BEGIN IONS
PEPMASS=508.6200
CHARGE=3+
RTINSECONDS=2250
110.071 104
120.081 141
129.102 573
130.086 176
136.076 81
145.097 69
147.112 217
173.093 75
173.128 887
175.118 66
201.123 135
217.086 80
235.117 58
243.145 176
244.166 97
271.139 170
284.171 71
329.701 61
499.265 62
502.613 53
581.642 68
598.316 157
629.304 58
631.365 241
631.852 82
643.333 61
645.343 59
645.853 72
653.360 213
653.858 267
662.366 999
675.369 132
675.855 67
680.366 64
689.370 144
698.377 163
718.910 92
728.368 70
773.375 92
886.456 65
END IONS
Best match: SLGFRQGAVRFASK
Est. probability: 90%
Modifications: none
Precursor error: +0.9 ppm
Bond coverage: 5 of 13
From protein: WD repeat-containing protein 11 (Wdr11, Q8K1X1)
Species: Mus musculus
Neutral mass: 1522.838 Da
Order taken from the database: G3-Q6, G7-A12
Peak assignments: 147.112 [y1], 662.366 [y12²⁺], 718.910 [y13²⁺], 201.123 [b2], 689.370 [b6], 645.853 [b12²⁺], 129.102 [y1-H2O], 130.086 [y1-NH3], 653.360 [y12-H2O²⁺], 653.858 [y12-NH3²⁺], 680.366 [b13-H2O²⁺], 173.128 [a2], 502.613 [prec-H2O³⁺], 120.081 [immonium F]

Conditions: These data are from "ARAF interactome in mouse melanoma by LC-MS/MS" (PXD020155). Source organism: Mus musculus. Recorded for this sample: strain: NRAS-mutated mouse melanoma cells; material: cultured melanoma cells; medium: HAM F-12 with 10% fetal bovine serum; extract: anti-ARAF immunoprecipitation, on-bead tryptic digest. enzyme=trypsin. Recorded with HCD fragmentation (instrument: Q Exactive HF-X).